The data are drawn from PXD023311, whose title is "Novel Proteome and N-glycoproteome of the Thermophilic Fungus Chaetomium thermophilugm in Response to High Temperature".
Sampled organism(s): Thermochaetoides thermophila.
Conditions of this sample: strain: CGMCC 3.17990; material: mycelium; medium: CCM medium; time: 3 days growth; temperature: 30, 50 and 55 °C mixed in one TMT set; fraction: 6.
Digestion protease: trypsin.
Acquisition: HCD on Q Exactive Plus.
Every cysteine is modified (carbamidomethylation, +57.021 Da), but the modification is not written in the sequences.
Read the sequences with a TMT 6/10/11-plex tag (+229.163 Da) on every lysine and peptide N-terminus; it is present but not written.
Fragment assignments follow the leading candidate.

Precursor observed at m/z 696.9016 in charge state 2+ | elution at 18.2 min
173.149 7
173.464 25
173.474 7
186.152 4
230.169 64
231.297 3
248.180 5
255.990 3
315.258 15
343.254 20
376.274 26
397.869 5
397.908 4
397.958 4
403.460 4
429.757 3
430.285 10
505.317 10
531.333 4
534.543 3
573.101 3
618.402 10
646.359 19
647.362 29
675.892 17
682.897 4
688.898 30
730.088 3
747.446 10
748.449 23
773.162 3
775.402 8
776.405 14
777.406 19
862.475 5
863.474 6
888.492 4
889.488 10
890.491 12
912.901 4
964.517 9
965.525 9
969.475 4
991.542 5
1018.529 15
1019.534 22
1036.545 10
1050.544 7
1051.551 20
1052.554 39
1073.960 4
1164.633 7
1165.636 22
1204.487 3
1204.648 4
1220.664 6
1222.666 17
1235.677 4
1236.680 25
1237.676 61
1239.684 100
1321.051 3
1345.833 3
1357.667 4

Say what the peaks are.
230.169 -> cleaved tag; 315.258 -> a1; 343.254 -> b1; 376.274 -> y1; 430.285 -> b2; 505.317 -> y2; 531.333 -> b3; 618.402 -> y3; 646.359 -> b4; 747.446 -> y4; 775.402 -> b5; 862.475 -> y5; 888.492 -> b6; 1050.544 -> y7

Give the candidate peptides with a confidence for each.
LSTDEIEK [very high, 99%]